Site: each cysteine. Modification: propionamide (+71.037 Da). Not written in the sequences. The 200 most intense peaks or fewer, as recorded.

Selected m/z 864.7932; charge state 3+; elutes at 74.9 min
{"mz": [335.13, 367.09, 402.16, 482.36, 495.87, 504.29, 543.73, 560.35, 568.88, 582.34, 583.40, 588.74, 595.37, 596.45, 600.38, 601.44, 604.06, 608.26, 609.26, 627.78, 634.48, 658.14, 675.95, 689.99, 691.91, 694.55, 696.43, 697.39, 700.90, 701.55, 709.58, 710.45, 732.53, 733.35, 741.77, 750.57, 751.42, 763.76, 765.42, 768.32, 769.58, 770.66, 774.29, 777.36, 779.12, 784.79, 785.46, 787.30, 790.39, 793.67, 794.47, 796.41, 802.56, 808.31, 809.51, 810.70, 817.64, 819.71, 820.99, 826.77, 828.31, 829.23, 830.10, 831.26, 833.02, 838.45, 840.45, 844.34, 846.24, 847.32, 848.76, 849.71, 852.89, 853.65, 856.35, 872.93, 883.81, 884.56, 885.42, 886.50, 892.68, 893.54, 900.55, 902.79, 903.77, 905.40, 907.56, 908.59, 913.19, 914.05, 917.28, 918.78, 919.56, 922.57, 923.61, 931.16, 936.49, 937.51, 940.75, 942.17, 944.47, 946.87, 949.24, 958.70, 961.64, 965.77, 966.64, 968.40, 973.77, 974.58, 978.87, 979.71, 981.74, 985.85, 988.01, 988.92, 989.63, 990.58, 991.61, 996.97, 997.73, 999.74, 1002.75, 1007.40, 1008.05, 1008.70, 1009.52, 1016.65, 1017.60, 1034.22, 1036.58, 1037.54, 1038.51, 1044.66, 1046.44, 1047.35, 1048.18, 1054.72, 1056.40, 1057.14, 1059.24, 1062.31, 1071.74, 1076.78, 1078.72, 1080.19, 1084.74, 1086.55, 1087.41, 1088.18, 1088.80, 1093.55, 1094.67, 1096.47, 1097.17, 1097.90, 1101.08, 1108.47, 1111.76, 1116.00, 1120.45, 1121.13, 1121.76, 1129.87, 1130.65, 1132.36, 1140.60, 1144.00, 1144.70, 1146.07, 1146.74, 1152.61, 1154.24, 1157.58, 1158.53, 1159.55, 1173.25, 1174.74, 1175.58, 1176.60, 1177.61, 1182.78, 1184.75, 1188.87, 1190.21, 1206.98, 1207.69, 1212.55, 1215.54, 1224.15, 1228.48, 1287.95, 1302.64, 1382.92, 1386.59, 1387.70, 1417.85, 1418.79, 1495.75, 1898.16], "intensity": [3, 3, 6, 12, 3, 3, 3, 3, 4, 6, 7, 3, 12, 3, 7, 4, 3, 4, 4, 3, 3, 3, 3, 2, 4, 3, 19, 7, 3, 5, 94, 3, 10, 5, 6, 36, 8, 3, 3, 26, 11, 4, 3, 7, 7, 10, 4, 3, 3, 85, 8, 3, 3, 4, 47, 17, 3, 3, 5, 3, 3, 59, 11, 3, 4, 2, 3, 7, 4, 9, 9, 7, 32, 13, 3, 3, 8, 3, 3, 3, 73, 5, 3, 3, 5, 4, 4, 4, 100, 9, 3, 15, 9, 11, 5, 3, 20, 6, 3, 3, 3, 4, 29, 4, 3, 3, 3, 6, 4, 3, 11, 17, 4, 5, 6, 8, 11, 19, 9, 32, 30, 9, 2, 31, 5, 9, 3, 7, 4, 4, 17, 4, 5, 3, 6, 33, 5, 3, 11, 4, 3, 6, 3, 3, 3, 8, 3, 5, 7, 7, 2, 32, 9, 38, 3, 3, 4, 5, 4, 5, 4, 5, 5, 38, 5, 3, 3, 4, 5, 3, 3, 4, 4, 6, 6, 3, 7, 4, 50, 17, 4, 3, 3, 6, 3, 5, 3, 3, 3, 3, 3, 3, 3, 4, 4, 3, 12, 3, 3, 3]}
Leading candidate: ADNTPTPAPAAPAPNLGNIITIFSTK (0.99)
Formula: C116H186N30O37
Theoretical neutral mass: 2591.3595 Da
Bond coverage: 15 of 25
Measured neutral mass: 2591.358 Da
Ions assigned:
y3 335.13
b4 402.16
y4 482.36
y5 595.37
y5 isotope 596.45
y6 696.43
y13++ 709.58
b16++ 750.57
b8 768.32
y15++ 793.67
y7 809.51
y7 isotope 810.70
y16++ 829.23
b9-H2O 847.32
b19++ 892.68
y18++ 913.19
y8 922.57
y8 isotope 923.61
b10 936.49
b10 isotope 937.51
b20++ 949.24
b21-H2O++ or b11-NH3 990.58
y20++ 996.97
b21++ 999.74
b11 1007.40
y9 1036.58
y9 isotope 1037.54
y21++ or b22-H2O++ 1047.35
b22++ 1056.40
b12-H2O 1086.55
y10 1093.55
y10 isotope 1094.67
y22++ 1096.47
b23++ 1129.87
b13 1175.58
b13 isotope 1176.60
b15 1386.59
b15 isotope 1387.70
y13 1417.85
y13 isotope 1418.79

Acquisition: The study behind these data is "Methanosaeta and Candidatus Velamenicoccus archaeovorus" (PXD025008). Conditions of this sample: run type: fraction series; organism: Methanosaeta and Candidatus Velamenicoccus archaeovorus (enrichment culture); material: cells; medium: methanogenic medium with limonene as carbon source; fraction: gel slice 01. The proteins had been digested by trypsin. Acquisition details: instrument LTQ Orbitrap Velos, fragmentation CID. The fragment scans are low resolution (about ±0.5 m/z).